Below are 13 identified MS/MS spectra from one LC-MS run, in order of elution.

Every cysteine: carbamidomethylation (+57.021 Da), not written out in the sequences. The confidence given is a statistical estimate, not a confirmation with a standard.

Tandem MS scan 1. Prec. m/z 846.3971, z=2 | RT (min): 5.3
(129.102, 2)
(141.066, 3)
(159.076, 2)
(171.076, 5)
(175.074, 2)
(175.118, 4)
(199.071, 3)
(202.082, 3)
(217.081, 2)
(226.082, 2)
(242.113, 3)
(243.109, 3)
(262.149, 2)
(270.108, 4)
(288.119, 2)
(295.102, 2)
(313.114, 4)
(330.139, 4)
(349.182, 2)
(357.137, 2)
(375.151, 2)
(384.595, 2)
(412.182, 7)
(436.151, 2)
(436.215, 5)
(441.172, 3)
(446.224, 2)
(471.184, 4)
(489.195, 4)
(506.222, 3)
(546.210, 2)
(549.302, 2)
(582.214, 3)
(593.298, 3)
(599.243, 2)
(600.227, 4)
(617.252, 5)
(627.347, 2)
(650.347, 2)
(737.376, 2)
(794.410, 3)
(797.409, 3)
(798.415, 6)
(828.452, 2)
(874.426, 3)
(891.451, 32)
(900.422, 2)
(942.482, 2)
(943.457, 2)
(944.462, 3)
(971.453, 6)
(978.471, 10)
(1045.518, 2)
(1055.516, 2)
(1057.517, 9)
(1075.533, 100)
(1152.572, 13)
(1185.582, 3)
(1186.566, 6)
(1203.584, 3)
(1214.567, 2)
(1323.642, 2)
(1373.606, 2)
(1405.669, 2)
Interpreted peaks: 175.118 = y1+ +R, 262.149 = y2+ +S, 349.182 = y3+ +S, 436.215 = y4+ +S, 549.302 = y5+ +L, 650.347 = y6+ +T, 737.376 = y7+ +S, 794.410 = y8+ +G, 891.451 = y9+ +P, 446.224 = y9++, 978.471 = y10+ +S, 1075.533 = y11+ +P, 1203.584 = y12+ +Q, 159.076 = b2+ +AS, 288.119 = b3+ +E, 375.151 = b4+ +S, 489.195 = b5+ +N, 617.252 = b6+ +Q, 874.426 = y9-NH3+, 1057.517 = y11-H2O+, 1185.582 = y12-H2O+, 1186.566 = y12-NH3+, 593.298 = y12-H2O++, 141.066 = b2-H2O+, 270.108 = b3-H2O+, 357.137 = b4-H2O+, 471.184 = b5-H2O+, 599.243 = b6-H2O+, 600.227 = b6-NH3+, 199.071 = SE-H2O internal, 202.082 = SN internal, 217.081 = SE internal, 242.113 = SPG internal, 243.109 = NQ internal, 330.139 = SNQ internal
Putative peptide: ASESNQPSPGSTLSSSR
How sure: 0.99
Close rivals: none found
Precursor mass error: +2.3 ppm
Bonds covered: 15 of 16
Measured neutral mass: 1690.780 Da
Order not shown by the fragments: A1-S2

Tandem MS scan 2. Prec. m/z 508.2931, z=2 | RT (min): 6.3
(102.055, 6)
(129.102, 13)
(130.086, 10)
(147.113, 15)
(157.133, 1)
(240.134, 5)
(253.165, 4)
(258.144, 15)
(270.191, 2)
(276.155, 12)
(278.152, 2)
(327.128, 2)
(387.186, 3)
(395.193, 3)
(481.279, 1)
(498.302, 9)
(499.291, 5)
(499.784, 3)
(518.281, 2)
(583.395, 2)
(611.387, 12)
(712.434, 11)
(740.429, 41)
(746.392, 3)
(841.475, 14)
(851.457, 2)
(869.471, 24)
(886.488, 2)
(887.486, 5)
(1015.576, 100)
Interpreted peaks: 147.113 = y1+ +K, 276.155 = y2+ +E, 518.281 = y4+ +LE, 746.392 = y6+ +VE, 270.191 = b2+ +LR, 498.302 = b4+ +VE, 611.387 = b5+ +L, 740.429 = b6+ +E, 869.471 = b7+ +E, 129.102 = y1-H2O+, 130.086 = y1-NH3+, 258.144 = y2-H2O+, 387.186 = y3-H2O+, 253.165 = b2-NH3+, 481.279 = b4-NH3+, 851.457 = b7-H2O+, 583.395 = a5+, 712.434 = a6+, 841.475 = a7+, 499.291 = parent-H2O++, 499.784 = parent-NH3++, 1015.576 = parent+, 102.055 = Imm-E
Putative peptide: LRVELEEK
How sure: 0.99
Close rivals: none found
Precursor mass error: +0.7 ppm
Bonds covered: 5 of 7
Measured neutral mass: 1014.572 Da
Order not shown by the fragments: L1-R2, V3-E4

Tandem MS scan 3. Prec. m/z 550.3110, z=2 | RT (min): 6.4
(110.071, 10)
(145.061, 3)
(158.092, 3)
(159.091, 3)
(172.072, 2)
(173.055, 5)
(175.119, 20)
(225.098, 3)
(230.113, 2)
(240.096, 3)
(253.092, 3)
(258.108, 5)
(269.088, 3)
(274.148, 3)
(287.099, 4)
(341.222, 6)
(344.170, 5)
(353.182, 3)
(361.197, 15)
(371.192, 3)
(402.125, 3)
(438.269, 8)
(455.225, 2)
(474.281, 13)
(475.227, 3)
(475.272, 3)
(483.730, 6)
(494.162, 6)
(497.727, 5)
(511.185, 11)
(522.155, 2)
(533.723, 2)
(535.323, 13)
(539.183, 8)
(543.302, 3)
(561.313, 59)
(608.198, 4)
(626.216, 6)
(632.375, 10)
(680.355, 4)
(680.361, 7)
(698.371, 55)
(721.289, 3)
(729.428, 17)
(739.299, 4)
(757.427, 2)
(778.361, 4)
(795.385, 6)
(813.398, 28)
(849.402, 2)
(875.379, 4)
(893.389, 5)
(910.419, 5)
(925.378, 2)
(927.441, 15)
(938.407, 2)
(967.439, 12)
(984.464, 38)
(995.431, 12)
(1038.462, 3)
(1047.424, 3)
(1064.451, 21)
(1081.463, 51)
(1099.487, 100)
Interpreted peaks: 438.269 = y4+, 535.323 = y5+ +P, 632.375 = y6+ +P, 729.428 = y7+ +P, 258.108 = b2+ +QE, 371.192 = b3+ +L, 240.096 = b2-H2O+, 353.182 = b3-H2O+, 230.113 = a2+
Putative peptide: QELPPPPPPK
How sure: 0.90
Close rivals: none found
Precursor mass error: +0.1 ppm
Bonds covered: 5 of 9
Measured neutral mass: 1098.607 Da
Order not shown by the fragments: Q1-E2, P7-K10
Another precursor seems to contribute: DGNDHSLWR (2+, m/z 550.25): 173.055 = b2+, 175.119 = y1+, 287.099 = b3+, 361.197 = y2+, 402.125 = b4+, 474.281 = y3+, 539.183 = b5+, 561.313 = y4+, 626.216 = b6+, 698.371 = y5+, 739.299 = b7+, 813.398 = y6+, 925.378 = b8+, 927.441 = y7+, 984.464 = y8+

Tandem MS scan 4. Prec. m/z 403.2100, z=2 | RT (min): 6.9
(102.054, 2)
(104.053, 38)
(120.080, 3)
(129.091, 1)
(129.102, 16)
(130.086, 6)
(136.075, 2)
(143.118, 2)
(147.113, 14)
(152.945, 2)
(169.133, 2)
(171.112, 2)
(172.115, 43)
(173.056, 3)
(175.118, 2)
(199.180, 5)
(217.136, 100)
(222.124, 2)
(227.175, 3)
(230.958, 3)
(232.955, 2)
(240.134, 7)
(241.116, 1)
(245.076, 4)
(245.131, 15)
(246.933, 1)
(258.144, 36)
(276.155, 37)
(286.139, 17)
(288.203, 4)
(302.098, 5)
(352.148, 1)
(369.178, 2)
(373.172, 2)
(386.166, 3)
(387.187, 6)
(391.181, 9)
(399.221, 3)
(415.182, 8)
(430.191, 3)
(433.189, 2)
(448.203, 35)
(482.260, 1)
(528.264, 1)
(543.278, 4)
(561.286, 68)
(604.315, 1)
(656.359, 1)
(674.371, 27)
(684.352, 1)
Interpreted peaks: 147.113 = y1+ +K, 276.155 = y2+ +E, 391.181 = y3+ +D, 448.203 = y4+ +G, 561.286 = y5+ +L, 674.371 = y6+ +L, 245.131 = b2+ +ML, 129.102 = y1-H2O+, 130.086 = y1-NH3+, 258.144 = y2-H2O+, 373.172 = y3-H2O+, 430.191 = y4-H2O+, 543.278 = y5-H2O+, 656.359 = y6-H2O+, 217.136 = a2+, 143.118 = LG-CO internal, 171.112 = LG internal, 173.056 = GD internal, 199.180 = LL-CO internal, 227.175 = LL internal, 245.076 = DE internal, 286.139 = LGD internal, 302.098 = GDE internal, 399.221 = LLGD internal, 415.182 = LGDE internal, 102.054 = Imm-E, 104.053 = Imm-M
Putative peptide: MLLGDEK
How sure: 0.99
Close rivals: none found
Precursor mass error: +0.4 ppm
Bonds covered: 6 of 6
Measured neutral mass: 804.405 Da
Order not shown by the fragments: none

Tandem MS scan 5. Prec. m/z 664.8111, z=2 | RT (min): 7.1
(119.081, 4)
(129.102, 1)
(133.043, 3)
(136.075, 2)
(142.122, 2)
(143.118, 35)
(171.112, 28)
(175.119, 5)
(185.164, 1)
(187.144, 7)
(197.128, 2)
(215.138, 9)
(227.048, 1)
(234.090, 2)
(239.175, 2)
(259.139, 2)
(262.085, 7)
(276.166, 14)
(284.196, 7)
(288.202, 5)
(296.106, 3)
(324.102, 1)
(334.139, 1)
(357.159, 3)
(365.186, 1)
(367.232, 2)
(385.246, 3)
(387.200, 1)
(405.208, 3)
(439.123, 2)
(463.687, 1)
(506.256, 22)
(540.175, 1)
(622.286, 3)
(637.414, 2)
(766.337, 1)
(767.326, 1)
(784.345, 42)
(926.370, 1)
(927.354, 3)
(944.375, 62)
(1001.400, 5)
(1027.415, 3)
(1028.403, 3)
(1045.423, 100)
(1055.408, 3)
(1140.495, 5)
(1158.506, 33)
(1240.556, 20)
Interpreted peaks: 175.119 = y1+ +R, 276.166 = y2+ +T, 405.208 = y3+ +E, 506.256 = y4+ +T, 784.345 = y6+ +YD, 944.375 = y7+ +C, 1045.423 = y8+ +T, 1158.506 = y9+ +I, 171.112 = b2+ +AV, 284.196 = b3+ +I, 385.246 = b4+ +T, 259.139 = y2-NH3+, 387.200 = y3-H2O+, 766.337 = y6-H2O+, 767.326 = y6-NH3+, 926.370 = y7-H2O+, 927.354 = y7-NH3+, 463.687 = y7-H2O++, 1027.415 = y8-H2O+, 1028.403 = y8-NH3+, 1140.495 = y9-H2O+, 1240.556 = y10-NH3+, 367.232 = b4-H2O+, 143.118 = a2+, 187.144 = IT-CO internal, 197.128 = IT-H2O internal, 215.138 = IT internal, 234.090 = TC-CO internal, 262.085 = TC internal, 296.106 = CY-CO internal, 324.102 = CY internal, 540.175 = TCYD internal, 133.043 = Imm-C(cam), 136.075 = Imm-Y
Putative peptide: AVITCYDTETR
How sure: 0.99
Close rivals: none found
Precursor mass error: -0.1 ppm
Bonds covered: 8 of 10
Measured neutral mass: 1327.608 Da
Order not shown by the fragments: A1-V2, Y6-D7

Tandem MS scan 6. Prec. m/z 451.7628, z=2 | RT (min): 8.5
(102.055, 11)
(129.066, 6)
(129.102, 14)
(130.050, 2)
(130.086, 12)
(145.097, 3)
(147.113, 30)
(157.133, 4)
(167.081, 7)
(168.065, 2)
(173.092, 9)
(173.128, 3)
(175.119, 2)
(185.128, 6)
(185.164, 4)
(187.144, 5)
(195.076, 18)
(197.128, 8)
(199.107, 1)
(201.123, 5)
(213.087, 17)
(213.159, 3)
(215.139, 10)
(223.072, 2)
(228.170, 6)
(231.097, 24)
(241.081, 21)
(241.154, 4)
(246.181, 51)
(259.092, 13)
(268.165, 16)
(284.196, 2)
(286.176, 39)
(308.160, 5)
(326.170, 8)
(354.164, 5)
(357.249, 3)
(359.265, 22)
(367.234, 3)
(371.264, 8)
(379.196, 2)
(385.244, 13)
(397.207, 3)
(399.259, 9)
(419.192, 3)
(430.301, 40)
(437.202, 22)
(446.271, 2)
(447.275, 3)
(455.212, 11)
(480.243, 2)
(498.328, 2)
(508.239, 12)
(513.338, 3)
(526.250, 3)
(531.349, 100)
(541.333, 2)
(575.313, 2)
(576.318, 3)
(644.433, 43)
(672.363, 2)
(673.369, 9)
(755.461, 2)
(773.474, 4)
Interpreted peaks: 147.113 = y1+ +K, 246.181 = y2+ +V, 359.265 = y3+ +I, 430.301 = y4+ +A, 531.349 = y5+ +T, 644.433 = y6+ +I, 773.474 = y7+ +E, 259.092 = b2+ +EE, 129.102 = y1-H2O+, 130.086 = y1-NH3+, 228.170 = y2-H2O+, 513.338 = y5-H2O+, 755.461 = y7-H2O+, 241.081 = b2-H2O+, 354.164 = b3-H2O+, 455.212 = b4-H2O+, 526.250 = b5-H2O+, 102.055 = a1+, 231.097 = a2+, 145.097 = TA-CO internal, 157.133 = AI-CO internal, 173.092 = TA internal, 185.128 = AI internal, 185.164 = IV-CO internal, 187.144 = IT-CO internal, 197.128 = IT-H2O internal, 213.159 = IV internal, 215.139 = IT internal, 268.165 = ITA-H2O internal, 284.196 = AIV internal, 286.176 = ITA internal, 385.244 = TAIV internal, 399.259 = ITAI internal
Putative peptide: EEITAIVK
How sure: 0.99
Close rivals: none found
Precursor mass error: -1.1 ppm
Bonds covered: 7 of 7
Measured neutral mass: 901.511 Da
Order not shown by the fragments: none

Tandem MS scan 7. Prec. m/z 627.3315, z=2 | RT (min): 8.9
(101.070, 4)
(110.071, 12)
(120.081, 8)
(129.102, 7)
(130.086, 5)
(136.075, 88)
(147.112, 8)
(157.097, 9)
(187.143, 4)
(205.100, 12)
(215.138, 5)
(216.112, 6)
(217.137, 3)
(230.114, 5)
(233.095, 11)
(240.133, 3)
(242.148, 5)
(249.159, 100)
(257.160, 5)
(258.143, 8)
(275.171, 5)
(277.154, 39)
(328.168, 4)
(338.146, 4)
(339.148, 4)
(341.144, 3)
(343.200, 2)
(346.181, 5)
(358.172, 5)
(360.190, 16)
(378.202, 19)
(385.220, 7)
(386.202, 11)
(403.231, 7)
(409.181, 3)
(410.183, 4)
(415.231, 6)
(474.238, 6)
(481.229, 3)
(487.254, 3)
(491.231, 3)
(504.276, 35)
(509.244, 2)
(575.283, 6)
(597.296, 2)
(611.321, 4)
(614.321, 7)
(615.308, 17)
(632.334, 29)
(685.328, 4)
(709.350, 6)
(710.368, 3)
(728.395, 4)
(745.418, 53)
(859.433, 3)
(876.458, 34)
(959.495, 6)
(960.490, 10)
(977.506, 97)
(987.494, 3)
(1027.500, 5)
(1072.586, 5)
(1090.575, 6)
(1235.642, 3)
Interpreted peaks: 147.112 = y1+ +K, 275.171 = y2+ +Q, 403.231 = y3+ +Q, 504.276 = y4+ +T, 632.334 = y5+ +Q, 745.418 = y6+ +L, 876.458 = y7+ +M, 977.506 = y8+ +T, 277.154 = b2+ +YL, 378.202 = b3+ +T, 509.244 = b4+ +M, 129.102 = y1-H2O+, 130.086 = y1-NH3+, 257.160 = y2-H2O+, 258.143 = y2-NH3+, 385.220 = y3-H2O+, 386.202 = y3-NH3+, 487.254 = y4-NH3+, 614.321 = y5-H2O+, 615.308 = y5-NH3+, 728.395 = y6-NH3+, 859.433 = y7-NH3+, 959.495 = y8-H2O+, 1072.586 = y9-H2O+, 360.190 = b3-H2O+, 491.231 = b4-H2O+, 249.159 = a2+, 187.143 = LT-CO internal, 205.100 = TM-CO internal, 215.138 = LT internal, 230.114 = QT internal, 233.095 = TM internal, 242.148 = LQ internal, 328.168 = LTM-H2O internal, 346.181 = LTM internal, 358.172 = QTQ internal, 474.238 = TMLQ internal, 101.070 = Imm-Q, 136.075 = Imm-Y
Putative peptide: YLTMLQTQQK
How sure: 0.99
Close rivals: none found
Precursor mass error: -0.1 ppm
Bonds covered: 8 of 9
Measured neutral mass: 1252.648 Da
Order not shown by the fragments: Y1-L2

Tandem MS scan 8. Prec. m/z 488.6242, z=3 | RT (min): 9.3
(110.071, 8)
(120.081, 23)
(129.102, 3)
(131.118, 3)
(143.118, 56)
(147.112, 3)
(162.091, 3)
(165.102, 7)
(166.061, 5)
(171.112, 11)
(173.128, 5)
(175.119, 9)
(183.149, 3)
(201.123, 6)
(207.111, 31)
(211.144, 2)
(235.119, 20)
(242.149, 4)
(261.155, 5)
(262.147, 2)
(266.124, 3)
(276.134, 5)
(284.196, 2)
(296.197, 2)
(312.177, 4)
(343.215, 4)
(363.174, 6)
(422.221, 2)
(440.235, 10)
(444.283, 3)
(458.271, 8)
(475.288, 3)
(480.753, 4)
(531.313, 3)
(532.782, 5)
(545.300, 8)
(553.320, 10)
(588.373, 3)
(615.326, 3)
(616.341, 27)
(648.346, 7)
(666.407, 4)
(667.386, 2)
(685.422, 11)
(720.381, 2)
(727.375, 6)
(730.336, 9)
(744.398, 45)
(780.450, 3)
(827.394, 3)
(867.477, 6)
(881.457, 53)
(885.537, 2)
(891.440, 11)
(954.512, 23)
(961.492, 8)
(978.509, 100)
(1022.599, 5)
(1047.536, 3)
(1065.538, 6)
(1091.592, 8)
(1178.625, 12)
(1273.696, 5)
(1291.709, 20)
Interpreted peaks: 147.112 = y1+ +K, 261.155 = y2+ +N, 475.288 = y4+ +TI, 588.373 = y5+ +L, 685.422 = y6+ +P, 343.215 = y6++, 885.537 = y8+ +SI, 1022.599 = y9+ +H, 242.149 = b2+ +LQ, 129.102 = y1-H2O+, 648.346 = b6-H2O+, 110.071 = Imm-H
Putative peptide: LQTVHSIPLTINK
How sure: 0.90
Close rivals: none found
Precursor mass error: +0.0 ppm
Bonds covered: 8 of 12
Measured neutral mass: 1462.851 Da
Order not shown by the fragments: L1-Q2, T3-V4, S6-I7, T10-I11

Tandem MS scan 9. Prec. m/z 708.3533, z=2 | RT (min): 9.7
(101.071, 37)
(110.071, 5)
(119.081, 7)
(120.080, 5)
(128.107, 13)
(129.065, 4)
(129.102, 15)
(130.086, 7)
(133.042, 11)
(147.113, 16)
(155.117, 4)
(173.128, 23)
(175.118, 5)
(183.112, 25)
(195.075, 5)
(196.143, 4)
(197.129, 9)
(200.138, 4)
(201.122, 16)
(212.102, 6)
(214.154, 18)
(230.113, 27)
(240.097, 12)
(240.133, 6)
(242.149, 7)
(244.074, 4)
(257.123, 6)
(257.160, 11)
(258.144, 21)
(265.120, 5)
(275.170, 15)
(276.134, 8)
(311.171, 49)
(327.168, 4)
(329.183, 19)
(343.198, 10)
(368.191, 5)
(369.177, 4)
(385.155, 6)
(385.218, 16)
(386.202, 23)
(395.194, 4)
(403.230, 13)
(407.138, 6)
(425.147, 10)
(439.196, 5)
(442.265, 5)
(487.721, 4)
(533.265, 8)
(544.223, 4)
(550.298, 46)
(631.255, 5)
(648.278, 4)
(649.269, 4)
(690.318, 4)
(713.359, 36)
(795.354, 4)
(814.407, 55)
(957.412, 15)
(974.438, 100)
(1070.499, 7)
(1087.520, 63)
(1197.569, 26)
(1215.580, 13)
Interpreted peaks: 147.113 = y1+ +K, 275.170 = y2+ +Q, 403.230 = y3+ +Q, 550.298 = y4+ +F, 713.359 = y5+ +Y, 814.407 = y6+ +T, 974.438 = y7+ +C, 487.721 = y7++, 1087.520 = y8+ +L, 1215.580 = y9+ +Q, 201.122 = b2+ +VT, 329.183 = b3+ +Q, 442.265 = b4+ +L, 129.102 = y1-H2O+, 130.086 = y1-NH3+, 257.160 = y2-H2O+, 258.144 = y2-NH3+, 385.218 = y3-H2O+, 386.202 = y3-NH3+, 533.265 = y4-NH3+, 957.412 = y7-NH3+, 1070.499 = y8-NH3+, 1197.569 = y9-H2O+, 183.112 = b2-H2O+, 311.171 = b3-H2O+, 173.128 = a2+, 212.102 = TQ-H2O internal, 214.154 = QL-CO internal, 230.113 = TQ internal, 242.149 = QL internal, 257.123 = QQ internal, 265.120 = TY internal, 276.134 = FQ internal, 343.198 = TQL internal, 407.138 = CTY-H2O internal, 425.147 = CTY internal, 439.196 = YFQ internal, 101.071 = Imm-Q, 120.080 = Imm-F, 133.042 = Imm-C(cam)
Putative peptide: VTQLCTYFQQK
How sure: 0.99
Close rivals: none found
Precursor mass error: +0.4 ppm
Bonds covered: 9 of 10
Measured neutral mass: 1414.692 Da
Order not shown by the fragments: V1-T2

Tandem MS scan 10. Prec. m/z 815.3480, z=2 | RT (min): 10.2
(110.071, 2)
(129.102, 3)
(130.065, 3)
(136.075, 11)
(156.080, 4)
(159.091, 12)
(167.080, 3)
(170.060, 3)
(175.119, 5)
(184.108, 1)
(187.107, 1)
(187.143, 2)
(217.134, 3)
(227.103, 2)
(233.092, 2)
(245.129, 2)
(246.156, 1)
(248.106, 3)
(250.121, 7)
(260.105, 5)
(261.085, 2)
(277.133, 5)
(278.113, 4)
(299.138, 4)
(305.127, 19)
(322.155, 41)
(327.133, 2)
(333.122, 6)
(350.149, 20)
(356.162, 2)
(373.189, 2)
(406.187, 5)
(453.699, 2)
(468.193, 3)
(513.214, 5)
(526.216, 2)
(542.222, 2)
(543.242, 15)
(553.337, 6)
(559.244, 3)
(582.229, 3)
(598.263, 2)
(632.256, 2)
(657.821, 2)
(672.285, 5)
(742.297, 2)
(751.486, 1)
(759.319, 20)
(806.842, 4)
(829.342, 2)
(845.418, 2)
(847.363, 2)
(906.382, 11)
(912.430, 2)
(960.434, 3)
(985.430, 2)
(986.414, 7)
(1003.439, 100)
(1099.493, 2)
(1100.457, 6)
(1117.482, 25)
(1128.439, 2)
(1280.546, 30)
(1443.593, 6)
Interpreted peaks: 175.119 = y1+ +R, 246.156 = y2+ +A, 406.187 = y3+ +C, 543.242 = y4+ +H, 672.285 = y5+ +E, 759.319 = y6+ +S, 906.382 = y7+ +F, 453.699 = y7++, 1003.439 = y8+ +P, 1117.482 = y9+ +N, 559.244 = y9++, 1280.546 = y10+ +Y, 350.149 = b2+ +WY, 513.214 = b3+ +Y, 526.216 = y4-NH3+, 742.297 = y6-NH3+, 985.430 = y8-H2O+, 986.414 = y8-NH3+, 1100.457 = y9-NH3+, 632.256 = y10-NH3++, 322.155 = a2+, 217.134 = PF-CO internal, 245.129 = PF internal, 278.113 = YN internal, 299.138 = YY-CO internal, 327.133 = YY internal, 598.263 = PFSEH internal, 110.071 = Imm-H, 136.075 = Imm-Y, 159.091 = Imm-W
Putative peptide: WYYNPFSEHCAR
How sure: 0.99
Close rivals: none found
Precursor mass error: -1.0 ppm
Bonds covered: 10 of 11
Measured neutral mass: 1628.681 Da
Order not shown by the fragments: W1-Y2

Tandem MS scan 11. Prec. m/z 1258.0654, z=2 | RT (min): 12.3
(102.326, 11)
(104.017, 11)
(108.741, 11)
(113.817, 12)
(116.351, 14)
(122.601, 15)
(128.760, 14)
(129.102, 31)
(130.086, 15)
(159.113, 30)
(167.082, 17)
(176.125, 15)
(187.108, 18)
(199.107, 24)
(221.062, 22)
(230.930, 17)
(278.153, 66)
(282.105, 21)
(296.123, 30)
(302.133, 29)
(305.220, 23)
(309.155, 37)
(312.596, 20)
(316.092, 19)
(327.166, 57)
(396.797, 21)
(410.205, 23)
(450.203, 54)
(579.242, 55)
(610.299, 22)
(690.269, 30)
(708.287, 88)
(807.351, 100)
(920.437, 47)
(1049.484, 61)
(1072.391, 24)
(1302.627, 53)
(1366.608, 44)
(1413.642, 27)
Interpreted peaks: 278.153 = y2+ +MK, 450.203 = y4+ +GD, 579.242 = y5+ +E, 708.287 = y6+ +E, 807.351 = y7+ +V, 920.437 = y8+ +I, 1049.484 = y9+ +E, 1366.608 = y12+ +GM[Oxidation]I, 187.108 = b2+ +SV, 302.133 = b3+ +D, 129.102 = y1-H2O+, 130.086 = y1-NH3+, 690.269 = y6-H2O+, 1302.627 = y12-CH4SO+, 159.113 = a2+, 199.107 = PT internal, 309.155 = PTQ-H2O internal, 327.166 = PTQ internal
Putative peptide: SVDPTQTEYQGM[Oxidation]IEIVEEGDMK
How sure: 0.90
Close rivals: none found
Precursor mass error: +0.8 ppm
Bonds covered: 10 of 21
Measured neutral mass: 2514.116 Da
Order not shown by the fragments: S1-V2, P4-Q10, G11-I13, G19-D20, M21-K22

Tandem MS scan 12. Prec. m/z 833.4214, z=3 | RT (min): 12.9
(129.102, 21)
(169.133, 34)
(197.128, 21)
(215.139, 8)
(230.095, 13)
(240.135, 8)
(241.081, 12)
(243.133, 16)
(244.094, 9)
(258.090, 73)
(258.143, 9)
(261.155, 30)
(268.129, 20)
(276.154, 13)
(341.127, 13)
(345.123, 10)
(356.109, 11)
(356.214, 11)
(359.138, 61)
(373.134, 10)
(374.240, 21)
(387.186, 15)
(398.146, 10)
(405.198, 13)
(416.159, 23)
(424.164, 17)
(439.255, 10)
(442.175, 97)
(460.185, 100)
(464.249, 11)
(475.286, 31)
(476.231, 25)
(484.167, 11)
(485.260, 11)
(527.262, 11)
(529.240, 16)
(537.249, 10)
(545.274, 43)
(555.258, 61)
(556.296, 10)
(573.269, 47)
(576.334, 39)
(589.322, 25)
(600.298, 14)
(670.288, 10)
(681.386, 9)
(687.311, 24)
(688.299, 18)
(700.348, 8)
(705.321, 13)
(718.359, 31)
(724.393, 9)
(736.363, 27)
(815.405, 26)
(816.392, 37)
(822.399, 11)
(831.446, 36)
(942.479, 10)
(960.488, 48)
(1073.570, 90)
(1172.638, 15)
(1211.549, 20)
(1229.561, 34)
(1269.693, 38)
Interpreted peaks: 276.154 = y2+ +EK, 405.198 = y3+ +E, 476.231 = y4+ +A, 589.322 = y5+ +L, 718.359 = y6+ +E, 831.446 = y7+ +L, 960.488 = y8+ +E, 1073.570 = y9+ +L, 1172.638 = y10+ +V, 1269.693 = y11+ +P, 1229.561 = b11+, 129.102 = y1-H2O+, 258.143 = y2-H2O+, 387.186 = y3-H2O+, 700.348 = y6-H2O+, 942.479 = y8-H2O+, 241.081 = b2-H2O+, 356.109 = b3-H2O+, 484.167 = b4-H2O+, 822.399 = b7-H2O+, 1211.549 = b11-H2O+, 356.214 = LEL internal, 373.134 = EDQ internal, 439.255 = PVLE internal, 485.260 = LELE internal, 600.298 = PLTSSN internal
Putative peptide: EEDQKPLTSSNPVLELELAEEK
How sure: 0.90
Close rivals: none found
Precursor mass error: -0.5 ppm
Bonds covered: 10 of 21
Measured neutral mass: 2497.242 Da
Order not shown by the fragments: E1-N11, E21-K22

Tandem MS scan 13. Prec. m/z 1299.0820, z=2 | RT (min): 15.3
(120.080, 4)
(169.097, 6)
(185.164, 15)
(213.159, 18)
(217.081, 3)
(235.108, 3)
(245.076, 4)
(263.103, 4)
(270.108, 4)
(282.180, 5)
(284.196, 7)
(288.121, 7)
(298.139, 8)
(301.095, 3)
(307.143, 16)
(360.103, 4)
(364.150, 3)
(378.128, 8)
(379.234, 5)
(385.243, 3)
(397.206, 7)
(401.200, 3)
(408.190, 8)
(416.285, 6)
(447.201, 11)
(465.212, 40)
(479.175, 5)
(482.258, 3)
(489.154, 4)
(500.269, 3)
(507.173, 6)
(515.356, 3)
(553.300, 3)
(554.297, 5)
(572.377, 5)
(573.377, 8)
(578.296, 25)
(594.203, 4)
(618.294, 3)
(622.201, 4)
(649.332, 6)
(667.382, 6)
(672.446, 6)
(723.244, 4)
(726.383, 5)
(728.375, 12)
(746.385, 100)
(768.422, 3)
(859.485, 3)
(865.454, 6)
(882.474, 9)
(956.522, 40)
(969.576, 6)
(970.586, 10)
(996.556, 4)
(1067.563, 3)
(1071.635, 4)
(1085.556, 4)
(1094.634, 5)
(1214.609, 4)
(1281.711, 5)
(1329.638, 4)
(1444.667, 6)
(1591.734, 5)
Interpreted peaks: 307.143 = y2+ +CK, 408.190 = y3+ +T, 465.212 = y4+ +G, 578.296 = y5+ +I, 649.332 = y6+ +A, 746.385 = y7+ +P, 956.522 = y9+ +PL, 1085.556 = y10+ +E, 1214.609 = y11+ +E, 1329.638 = y12+ +D, 1444.667 = y13+ +D, 1591.734 = y14+ +F, 213.159 = b2+ +VL, 284.196 = b3+ +A, 385.243 = b4+ +T, 500.269 = b5+ +D, 447.201 = y4-H2O+, 728.375 = y7-H2O+, 1067.563 = y10-H2O+, 482.258 = b5-H2O+, 185.164 = a2+, 169.097 = PA internal, 217.081 = TD internal, 235.108 = DF-CO internal, 245.076 = DE internal, 263.103 = DF internal, 270.108 = ATD-H2O internal, 282.180 = LPA internal, 288.121 = ATD internal, 360.103 = DDE internal, 364.150 = TDF internal, 378.128 = DFD internal, 379.234 = PLPA internal, 401.200 = LATD internal, 479.175 = TDFD internal, 507.173 = FDDE internal, 120.080 = Imm-F
Putative peptide: VLATDFDDEFDDEEPLPAIGTCK
How sure: 0.99
Close rivals: none found
Precursor mass error: -1.2 ppm
Bonds covered: 16 of 22
Measured neutral mass: 2596.149 Da
Order not shown by the fragments: V1-L2, F6-E9, P15-L16, C22-K23

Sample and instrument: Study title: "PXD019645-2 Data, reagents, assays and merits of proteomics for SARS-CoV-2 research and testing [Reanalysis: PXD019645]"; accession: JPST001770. The sample was digested using trypsin. The instrument was Orbitrap Fusion Lumos.